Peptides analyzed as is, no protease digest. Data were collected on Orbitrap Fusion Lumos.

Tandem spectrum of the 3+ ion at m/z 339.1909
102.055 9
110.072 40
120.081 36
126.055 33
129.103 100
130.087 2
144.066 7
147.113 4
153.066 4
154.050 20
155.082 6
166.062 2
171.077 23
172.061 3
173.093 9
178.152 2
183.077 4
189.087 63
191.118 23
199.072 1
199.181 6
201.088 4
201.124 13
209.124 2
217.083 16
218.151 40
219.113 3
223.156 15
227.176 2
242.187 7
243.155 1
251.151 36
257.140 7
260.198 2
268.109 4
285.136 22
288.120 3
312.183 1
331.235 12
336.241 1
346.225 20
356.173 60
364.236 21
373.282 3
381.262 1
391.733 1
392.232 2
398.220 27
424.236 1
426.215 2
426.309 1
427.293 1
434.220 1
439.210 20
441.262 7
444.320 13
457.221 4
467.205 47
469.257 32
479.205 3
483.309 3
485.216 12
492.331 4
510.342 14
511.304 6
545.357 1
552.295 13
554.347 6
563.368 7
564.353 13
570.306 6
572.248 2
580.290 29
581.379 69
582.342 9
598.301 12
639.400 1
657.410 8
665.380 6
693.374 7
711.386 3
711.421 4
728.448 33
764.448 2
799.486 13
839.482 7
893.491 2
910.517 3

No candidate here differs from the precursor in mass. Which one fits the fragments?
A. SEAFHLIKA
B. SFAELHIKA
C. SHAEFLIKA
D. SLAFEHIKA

Choice A (SEAFHLIKA).

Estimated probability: 0.99
Fragment assignments: 102.06 -> imm E, 110.07 -> imm H, 120.08 -> imm F, 189.09 -> a(2), 199.07 -> b(2)-H2O, 201.12 -> y(2)-NH3, 217.08 -> b(2), 218.15 -> y(2), 288.12 -> b(3), 331.24 -> y(3), 356.17 -> int(AFH), 364.24 -> int(HLI), 391.73 -> y(7)-NH3++, 398.22 -> int(FHL), 426.31 -> y(4)-H2O, 427.29 -> y(4)-NH3, 444.32 -> y(4), 469.26 -> int(AFHL), 485.22 -> int(EAFH), 492.33 -> int(HLIK), 511.30 -> int(FHLI), 564.35 -> y(5)-NH3, 572.25 -> b(5), 581.38 -> y(5), 711.42 -> y(6)-NH3, 728.45 -> y(6), 799.49 -> y(7), 910.52 -> y(8)-H2O